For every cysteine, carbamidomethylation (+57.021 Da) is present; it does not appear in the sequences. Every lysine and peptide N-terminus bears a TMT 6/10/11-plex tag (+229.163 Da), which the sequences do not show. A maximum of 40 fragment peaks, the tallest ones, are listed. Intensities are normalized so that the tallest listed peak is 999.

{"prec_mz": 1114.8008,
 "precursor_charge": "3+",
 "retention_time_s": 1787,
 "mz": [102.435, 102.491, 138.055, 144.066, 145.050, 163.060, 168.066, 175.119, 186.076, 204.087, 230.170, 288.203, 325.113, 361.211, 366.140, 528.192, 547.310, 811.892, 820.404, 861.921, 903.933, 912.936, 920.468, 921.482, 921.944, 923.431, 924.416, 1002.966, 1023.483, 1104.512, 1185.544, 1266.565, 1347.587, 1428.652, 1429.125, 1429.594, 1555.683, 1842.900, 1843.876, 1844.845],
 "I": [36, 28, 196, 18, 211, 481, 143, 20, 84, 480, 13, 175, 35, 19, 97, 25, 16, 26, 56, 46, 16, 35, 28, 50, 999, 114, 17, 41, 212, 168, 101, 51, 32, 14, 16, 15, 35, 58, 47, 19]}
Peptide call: MSVCTDN(HexNAc2Hex8)VTDLR
Estimated probability: 90%
Modified residues: an N-glycan of composition HexNAc2Hex8 on N7; Chemical formula: C127[13C]4H221N20[15N]O74S2; Precursor mass error: +2.5 ppm; Explained intensity: 67%; Protein match: Endosome-lysosome associated apoptosis and autophagy regulator 1 (Elapor1, F1MAB2); Protein positions: 711-722; Precursor neutral mass: 3341.381 Da; Order not fixed by the main ion series: S2-V3, C4-D10
Peaks accounted for: HexNAc fragment oxonium at 138.055; HexNAc fragment oxonium at 144.066; HexNAc-2H2O oxonium at 168.066; y1 at 175.119; HexNAc-H2O oxonium at 186.076; HexNAc oxonium at 204.087; intact tag at 230.170; y2 at 288.203; b1 at 361.211; HexHexNAc oxonium at 366.140; Hex2HexNAc oxonium at 528.192; b3 at 547.310; Y0++ at 820.404; Y1++ at 921.944; Y2++ at 1023.483; Y3++ at 1104.512; Y4++ at 1185.544; Y5++ at 1266.565

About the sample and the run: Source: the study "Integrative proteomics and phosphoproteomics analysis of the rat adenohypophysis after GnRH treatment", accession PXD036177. The sample analysed here came from Rattus norvegicus. Experimental condition: material: adenohypophysis; multiplexed conditions: negative control and GnRH (gonadorelin) treated. The proteins had been digested by trypsin. MS2 spectra: HCD, acquired on Q Exactive HF.